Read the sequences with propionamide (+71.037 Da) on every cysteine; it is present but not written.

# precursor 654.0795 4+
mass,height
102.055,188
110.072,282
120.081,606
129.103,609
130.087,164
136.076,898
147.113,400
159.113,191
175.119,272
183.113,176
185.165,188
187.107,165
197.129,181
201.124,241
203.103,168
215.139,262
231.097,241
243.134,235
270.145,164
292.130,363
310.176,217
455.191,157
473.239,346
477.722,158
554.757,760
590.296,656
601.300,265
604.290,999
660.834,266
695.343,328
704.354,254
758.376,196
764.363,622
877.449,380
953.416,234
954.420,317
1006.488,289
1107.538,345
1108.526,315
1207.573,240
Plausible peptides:
- KEFAPHEDPGVISVTEIYQYYK 0.99
PTMs: none
Calculated mass: 2612.2799 Da
Precursor mass error: +3.4 ppm
Cleavages seen: 13 of 21
Observed mass: 2612.289 Da
Order taken from the database: K1-D8, P9-G10
Fragment annotation:
E immonium 102.055
H immonium 110.072
F immonium 120.081
y1-H2O+ 129.103
y1-NH3+ 130.087
Y immonium 136.076
y1+ 147.113
internal-SV-CO 159.113
internal-IS-H2O 183.113
internal-SV 187.107
internal-IS 201.124
internal-TE-CO 203.103
internal-EI-CO 215.139
internal-TE 231.097
internal-EI 243.134
internal-YQ 292.130
y2+ 310.176
internal-YQY 455.191
y3+ 473.239
b8++ 477.722
b10++ 554.757
y4+ 601.300
b11++ 604.290
b12++ 660.834
b13-H2O++ 695.343
b13++ 704.354
y5+ 764.363
y6+ 877.449
y7+ 1006.488
y8+ 1107.538
b11+ 1207.573

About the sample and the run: Proteins were cut into peptides with trypsin. Note that the instrument was Q Exactive.